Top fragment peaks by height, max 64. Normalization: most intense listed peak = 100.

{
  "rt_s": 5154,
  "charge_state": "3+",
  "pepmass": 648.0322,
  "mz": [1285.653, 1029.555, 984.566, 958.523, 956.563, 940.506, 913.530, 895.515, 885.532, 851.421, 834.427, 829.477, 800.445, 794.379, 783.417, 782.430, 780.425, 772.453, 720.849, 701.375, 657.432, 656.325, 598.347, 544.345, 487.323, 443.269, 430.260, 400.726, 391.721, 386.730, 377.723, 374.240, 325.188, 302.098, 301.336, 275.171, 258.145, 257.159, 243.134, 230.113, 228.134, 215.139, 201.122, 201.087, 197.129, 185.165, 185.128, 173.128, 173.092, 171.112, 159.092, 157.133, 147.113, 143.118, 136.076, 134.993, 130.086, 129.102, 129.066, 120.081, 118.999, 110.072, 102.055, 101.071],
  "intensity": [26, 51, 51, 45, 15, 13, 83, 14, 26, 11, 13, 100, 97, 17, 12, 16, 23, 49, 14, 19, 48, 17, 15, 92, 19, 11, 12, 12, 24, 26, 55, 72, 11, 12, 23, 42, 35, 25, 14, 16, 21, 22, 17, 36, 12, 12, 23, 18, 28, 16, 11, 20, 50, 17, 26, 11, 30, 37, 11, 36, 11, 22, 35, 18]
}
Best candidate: AGTIVRCVIAEGDLGIVQK (confidence 99%)
Modified residues: none | Theoretical neutral mass: 1941.0717 Da | Mass error: +1.6 ppm | Share of listed intensity explained: 81% | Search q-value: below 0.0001 | Protein match: 3'(2'),5'-bisphosphate nucleotidase 1 (Bpnt1, Q9Z0S1) | Protein positions: 22-40 | Order taken from the database: A1-G2, I4-C7
Explained peaks:
147.113	y1 +K
275.171	y2 +Q
374.240	y3 +V
487.323	y4 +I
544.345	y5 +G
657.432	y6 +L
772.453	y7 +D
386.730	y7^2
829.477	y8 +G
958.523	y9 +E
1029.555	y10 +A
129.066	b2 +AG
230.113	b3 +T
701.375	b7
800.445	b8 +V
400.726	b8^2
913.530	b9 +I
984.566	b10 +A
1285.653	b13 +EGD
129.102	y1-18
130.086	y1-17
257.159	y2-18
258.145	y2-17
377.723	y7-18^2
940.506	y9-18
325.188	b4-18
782.430	b8-18
783.417	b8-17
391.721	b8-18^2
895.515	b9-18
101.071	a2
885.532	a9
143.118	LG-28 internal
157.133	IA-28 internal
171.112	LG internal
173.092	AE-28 internal
185.128	IA internal
197.129	TI-18 internal
201.087	AE internal
215.139	TI internal
228.134	VQ internal
302.098	EGD internal
102.055	immonium E

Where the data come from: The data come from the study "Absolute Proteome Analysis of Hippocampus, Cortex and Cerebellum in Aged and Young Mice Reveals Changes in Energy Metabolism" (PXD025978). organism=Mus musculus. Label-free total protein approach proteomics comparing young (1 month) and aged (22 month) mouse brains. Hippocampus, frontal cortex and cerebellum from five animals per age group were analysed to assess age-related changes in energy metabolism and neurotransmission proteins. Proteolysis: trypsin. Recorded with HCD fragmentation (instrument: Q Exactive HF).